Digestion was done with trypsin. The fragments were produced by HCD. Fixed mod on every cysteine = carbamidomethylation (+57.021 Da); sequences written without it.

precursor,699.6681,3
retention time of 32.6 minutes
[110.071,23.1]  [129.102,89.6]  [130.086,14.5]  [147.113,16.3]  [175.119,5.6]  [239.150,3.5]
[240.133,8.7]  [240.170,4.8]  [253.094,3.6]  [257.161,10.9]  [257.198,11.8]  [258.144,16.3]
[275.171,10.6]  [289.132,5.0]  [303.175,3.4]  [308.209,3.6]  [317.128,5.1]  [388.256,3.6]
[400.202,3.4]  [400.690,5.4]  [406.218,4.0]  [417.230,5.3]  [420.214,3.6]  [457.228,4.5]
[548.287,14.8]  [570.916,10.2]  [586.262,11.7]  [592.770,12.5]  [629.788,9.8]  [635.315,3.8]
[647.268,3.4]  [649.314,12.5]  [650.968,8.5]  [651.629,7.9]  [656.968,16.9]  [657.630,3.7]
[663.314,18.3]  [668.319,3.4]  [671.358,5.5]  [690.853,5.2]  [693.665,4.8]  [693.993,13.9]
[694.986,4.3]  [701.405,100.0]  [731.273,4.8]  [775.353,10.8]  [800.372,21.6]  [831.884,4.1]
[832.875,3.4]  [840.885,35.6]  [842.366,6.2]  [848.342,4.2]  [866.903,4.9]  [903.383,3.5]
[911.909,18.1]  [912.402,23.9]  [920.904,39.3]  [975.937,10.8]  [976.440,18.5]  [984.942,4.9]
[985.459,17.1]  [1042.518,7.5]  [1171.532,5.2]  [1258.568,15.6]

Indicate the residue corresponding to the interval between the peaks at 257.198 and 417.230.
Measured gap 160.032 versus residue mass 160.031: a match to cysteine (C) with carbamidomethylation.

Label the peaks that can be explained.
y1 147.113, y2 275.171, y3 388.256, y4 548.287, y5 663.314, y6 800.372, y6(2+) 400.690, y7(2+) 457.228, y9 1171.532, y10 1258.568, y10(2+) 629.788, y14(2+) 840.885, y15(2+) 920.904, y16(2+) 984.942, y16(3+) 656.968, b2 257.198, b2(2+) 129.102, b3 417.230, b7(2+) 420.214, b10(2+) 592.770, b11(2+) 649.314, b13(2+) 775.353, b15(2+) 911.909, b16(2+) 975.937, y1-17 130.086, y2-18 257.161, y2-17 258.144, y14-18(2+) 831.884, y15-17(2+) 912.402, y16-17(2+) 976.440, b2-17 240.170, b3-17 400.202, parent-18(3+) 693.665, parent-17(3+) 693.993, HD internal 253.094, KC internal 289.132, imm. H 110.071

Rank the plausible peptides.
- KKCPSTHSEELHDCIQK, 99%